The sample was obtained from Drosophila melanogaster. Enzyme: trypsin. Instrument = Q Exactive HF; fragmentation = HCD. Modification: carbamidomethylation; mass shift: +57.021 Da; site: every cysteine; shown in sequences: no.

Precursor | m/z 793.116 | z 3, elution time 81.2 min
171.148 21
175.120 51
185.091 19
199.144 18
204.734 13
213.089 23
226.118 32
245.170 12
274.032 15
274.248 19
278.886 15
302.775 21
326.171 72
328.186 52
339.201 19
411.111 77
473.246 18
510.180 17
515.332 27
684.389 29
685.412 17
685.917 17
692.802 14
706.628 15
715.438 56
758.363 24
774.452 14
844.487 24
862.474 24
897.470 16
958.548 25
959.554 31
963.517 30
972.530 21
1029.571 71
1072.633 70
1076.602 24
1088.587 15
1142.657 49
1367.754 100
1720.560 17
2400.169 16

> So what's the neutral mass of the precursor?
The calculation (m/z − 1.00728) × 3 returns 2376.326 Da.

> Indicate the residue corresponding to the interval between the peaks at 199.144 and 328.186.
Taking the difference yields 129.042, in agreement with glutamate (E), residue mass 129.043.

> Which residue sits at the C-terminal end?
Arginine [R].

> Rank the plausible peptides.
VVEMLPDILPQLGQETVVQLR (confidence 90%)

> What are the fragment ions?
175.12 [y1] | 515.33 [y4] | 715.44 [y6] | 844.49 [y7] | 972.53 [y8] | 1029.57 [y9] | 1142.66 [y10] | 1367.75 [y12] | 684.39 [y12²⁺] | 199.14 [b2] | 328.19 [b3] | 897.47 [b8] | 171.15 [a2] | 185.09 [int PD-CO] | 213.09 [int PD] | 226.12 [int PQ] | 326.17 [int LPD] | 339.20 [int LPQ] | 473.25 [int VEML]

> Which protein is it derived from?
Transcription factor BTF3 (uncNacbeta, Q9VPR2), residues 94 to 114.

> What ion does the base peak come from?
At m/z 1367.754: y12, corresponding to the last 12 residues (PQLGQETVVQLR), charge 1+.